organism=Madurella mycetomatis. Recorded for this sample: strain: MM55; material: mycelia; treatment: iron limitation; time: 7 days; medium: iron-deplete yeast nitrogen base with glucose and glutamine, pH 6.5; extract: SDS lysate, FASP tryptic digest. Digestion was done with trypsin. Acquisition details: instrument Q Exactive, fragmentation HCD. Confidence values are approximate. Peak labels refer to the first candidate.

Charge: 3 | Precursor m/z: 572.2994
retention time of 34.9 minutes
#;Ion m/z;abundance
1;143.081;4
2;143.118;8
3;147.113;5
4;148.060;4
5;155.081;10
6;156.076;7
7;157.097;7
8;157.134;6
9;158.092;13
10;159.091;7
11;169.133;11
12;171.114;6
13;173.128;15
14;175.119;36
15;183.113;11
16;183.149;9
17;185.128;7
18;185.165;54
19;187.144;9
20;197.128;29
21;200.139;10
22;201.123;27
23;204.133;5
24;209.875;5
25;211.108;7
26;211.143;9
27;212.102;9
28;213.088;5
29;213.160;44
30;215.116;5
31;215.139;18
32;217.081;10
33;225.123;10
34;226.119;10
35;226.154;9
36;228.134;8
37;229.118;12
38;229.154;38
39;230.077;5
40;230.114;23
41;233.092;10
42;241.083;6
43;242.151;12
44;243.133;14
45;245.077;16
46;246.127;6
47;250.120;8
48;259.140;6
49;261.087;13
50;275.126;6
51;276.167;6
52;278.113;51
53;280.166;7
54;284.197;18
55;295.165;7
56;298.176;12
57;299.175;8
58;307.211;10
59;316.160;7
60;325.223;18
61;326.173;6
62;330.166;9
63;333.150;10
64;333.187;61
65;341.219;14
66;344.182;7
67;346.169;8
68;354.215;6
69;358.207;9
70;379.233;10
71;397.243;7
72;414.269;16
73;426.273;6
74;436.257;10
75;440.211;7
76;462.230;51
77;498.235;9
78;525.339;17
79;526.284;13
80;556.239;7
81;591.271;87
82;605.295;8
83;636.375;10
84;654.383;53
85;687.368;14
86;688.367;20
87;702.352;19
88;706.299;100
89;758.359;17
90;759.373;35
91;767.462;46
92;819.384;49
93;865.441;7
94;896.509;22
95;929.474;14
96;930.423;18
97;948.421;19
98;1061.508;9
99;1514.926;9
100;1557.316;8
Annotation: 175.12 (y1 +R), 276.17 (y2 +T), 333.19 (y3 +G), 462.23 (y4 +E), 591.27 (y5 +E), 706.30 (y6 +D), 819.38 (y7 +L), 948.42 (y8 +E), 1061.51 (y9 +L), 226.15 (b2 +KP), 325.22 (b3 +V), 426.27 (b4 +T), 525.34 (b5 +V), 654.38 (b6 +E), 767.46 (b7 +L), 896.51 (b8 +E), 158.09 (y1-NH3), 259.14 (y2-NH3), 316.16 (y3-NH3), 930.42 (y8-H2O), 307.21 (b3-H2O), 636.38 (b6-H2O), 169.13 (internal PV-CO), 173.13 (internal VT-CO), 183.11 (internal VT-H2O), 197.13 (internal PV), 201.12 (internal VT), 211.11 (internal VE-H2O), 215.14 (internal EL-CO), 217.08 (internal DE-CO), 225.12 (internal EL-H2O), 229.12 (internal VE), 243.13 (internal EL), 245.08 (internal DE), 280.17 (internal PVT-H2O), 298.18 (internal PVT), 330.17 (internal TVE), 397.24 (internal PVTV), 526.28 (internal PVTVE)
Best hit: KPVTVELELDEEGTR
P(correct): 0.99
Runners-up: n/a
Mods: none; Chemical formula: C73H123N19O28; Precursor error: -1.2 ppm; Bonds covered: 13 of 14; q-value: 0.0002; Species: Madurella mycetomatis; Cleavage: one end was not made by the enzyme; Order taken from the database: K1-P2